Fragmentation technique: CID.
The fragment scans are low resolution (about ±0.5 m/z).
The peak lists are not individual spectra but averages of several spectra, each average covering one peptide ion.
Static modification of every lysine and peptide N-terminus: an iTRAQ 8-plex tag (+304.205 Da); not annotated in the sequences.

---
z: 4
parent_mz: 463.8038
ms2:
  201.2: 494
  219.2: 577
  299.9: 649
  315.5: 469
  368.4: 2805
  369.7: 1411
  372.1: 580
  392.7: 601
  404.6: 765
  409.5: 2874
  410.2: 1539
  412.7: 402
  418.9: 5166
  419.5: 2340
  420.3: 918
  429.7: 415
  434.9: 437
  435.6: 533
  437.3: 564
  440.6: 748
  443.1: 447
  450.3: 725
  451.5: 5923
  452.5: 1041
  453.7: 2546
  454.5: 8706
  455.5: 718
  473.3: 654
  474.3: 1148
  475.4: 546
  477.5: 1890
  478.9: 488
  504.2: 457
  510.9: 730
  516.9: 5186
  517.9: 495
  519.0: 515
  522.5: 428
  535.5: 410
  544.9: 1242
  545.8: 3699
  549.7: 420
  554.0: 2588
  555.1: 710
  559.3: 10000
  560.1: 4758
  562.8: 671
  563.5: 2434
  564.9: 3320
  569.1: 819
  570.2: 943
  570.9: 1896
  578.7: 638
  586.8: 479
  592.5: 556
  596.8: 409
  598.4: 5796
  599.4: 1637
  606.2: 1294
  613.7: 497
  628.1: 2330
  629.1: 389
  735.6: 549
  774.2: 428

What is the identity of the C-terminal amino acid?
K (lysine).

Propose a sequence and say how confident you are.
LGKPLHFK
Confidence: 98%

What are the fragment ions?
y3^2 (368.4), y1 (451.5), y1 iso1 (452.5), b3^2 (454.5), b5^2 (559.3), y2 (598.4), y2 iso1 (599.4), b6^2 (628.1)

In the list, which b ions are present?
b3, b5 and b6.

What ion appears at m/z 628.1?
The m/z 628.1 peak is b6^2, meaning the first 6 residues (LGKPLH), charge 2+.

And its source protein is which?
Peptidyl-prolyl cis-trans isomerase CYP18-4 (CYP18-4, Q42406), residues 49 to 56.

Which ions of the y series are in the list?
y1, y2 and y3.